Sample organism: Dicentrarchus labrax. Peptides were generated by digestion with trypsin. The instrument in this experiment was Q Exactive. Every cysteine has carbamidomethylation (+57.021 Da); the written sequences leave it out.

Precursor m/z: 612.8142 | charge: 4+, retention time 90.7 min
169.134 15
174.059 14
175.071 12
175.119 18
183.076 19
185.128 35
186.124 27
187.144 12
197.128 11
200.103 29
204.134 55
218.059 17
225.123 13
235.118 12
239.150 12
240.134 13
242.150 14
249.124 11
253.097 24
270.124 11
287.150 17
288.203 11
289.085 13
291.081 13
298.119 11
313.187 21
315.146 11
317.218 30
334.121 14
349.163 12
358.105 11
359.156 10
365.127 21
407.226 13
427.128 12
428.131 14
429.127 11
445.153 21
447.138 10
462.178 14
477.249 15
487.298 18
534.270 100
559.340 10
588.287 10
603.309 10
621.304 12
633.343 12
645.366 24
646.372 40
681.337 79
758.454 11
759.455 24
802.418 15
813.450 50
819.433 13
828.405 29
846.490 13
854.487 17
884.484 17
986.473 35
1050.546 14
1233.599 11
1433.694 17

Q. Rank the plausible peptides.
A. IAQWM[Oxidation]IQKPHNVGTFFGCIGK (0.98)

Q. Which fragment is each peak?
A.
* 204.134 = y2
* 317.218 = y3
* 477.249 = y4
* 534.270 = y5
* 681.337 = y6
* 828.405 = y7
* 986.473 = y9
* 1433.694 = y13
* 185.128 = b2
* 313.187 = b3
* 186.124 = y2-H2O
* 349.163 = PHN internal
* 365.127 = FGC internal
* 462.178 = QWM[Oxidation] internal

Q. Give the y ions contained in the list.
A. y2, y3, y4, y5, y6, y7, y9 and y13.

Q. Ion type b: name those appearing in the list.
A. b2 and b3.

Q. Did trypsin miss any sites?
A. None.

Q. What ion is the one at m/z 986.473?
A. The peak at m/z 986.473 is y9: the last 9 residues (GTFFGCIGK), charge 1+.